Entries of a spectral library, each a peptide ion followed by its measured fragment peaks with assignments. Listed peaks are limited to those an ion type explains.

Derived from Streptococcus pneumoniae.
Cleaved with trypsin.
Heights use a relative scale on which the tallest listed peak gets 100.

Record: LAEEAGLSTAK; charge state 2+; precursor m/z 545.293
157.134 (I=48) <a2>
185.129 (I=50) <b2>
201.124 (I=28) <y2-NH3>
314.173 (I=11) <b3>
319.198 (I=18) <y3>
406.231 (I=19) <y4>
576.336 (I=42) <y6>
647.374 (I=50) <y7>
776.415 (I=51) <y8>
887.448 (I=21) <y9-H2O>
905.458 (I=100) <y9>
976.496 (I=56) <y10>
How sure: 99%